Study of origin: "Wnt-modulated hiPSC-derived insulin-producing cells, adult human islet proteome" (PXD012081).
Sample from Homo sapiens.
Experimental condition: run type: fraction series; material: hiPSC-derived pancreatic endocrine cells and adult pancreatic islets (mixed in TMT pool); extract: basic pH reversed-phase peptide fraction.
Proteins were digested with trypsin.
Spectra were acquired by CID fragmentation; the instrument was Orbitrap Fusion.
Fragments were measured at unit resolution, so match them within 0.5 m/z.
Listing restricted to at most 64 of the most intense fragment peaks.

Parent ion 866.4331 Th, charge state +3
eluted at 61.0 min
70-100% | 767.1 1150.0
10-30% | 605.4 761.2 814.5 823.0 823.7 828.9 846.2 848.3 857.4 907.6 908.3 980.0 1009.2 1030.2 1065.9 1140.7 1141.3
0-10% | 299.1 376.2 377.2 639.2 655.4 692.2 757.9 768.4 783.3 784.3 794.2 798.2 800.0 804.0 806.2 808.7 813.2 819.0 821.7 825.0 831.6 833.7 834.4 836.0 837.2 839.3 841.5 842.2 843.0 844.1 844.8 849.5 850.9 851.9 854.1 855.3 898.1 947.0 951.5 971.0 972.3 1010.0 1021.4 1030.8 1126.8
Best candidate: (+42.01)-AGQPAATGSPSADK(+229.16)DGMEPNVVAR
Certainty: fairly high
Elemental formula: C105[13C]4H178N31[15N]O39S
Calculated mass: 2596.2754 Da
Bonds covered: 9 of 23
Source protein: Protein C3orf33 (C3orf33, Q6P1S2)
Precursor neutral mass: 2596.277 Da
Peak labels:
y(21)+++ 767.1
y(21)++ 1150.0
y(17)++ 980.0
y(15)++ 908.3
y(23)+++ 828.9
y(19)++ 1065.9
b(17)++ 907.6
y(21)-H2O++ 1141.3
y(16)++ 951.5
y(18)++ 1030.8
y(6) 655.4
y(7) 784.3
b(7) 639.2
b(3) 299.1
b(9) 783.3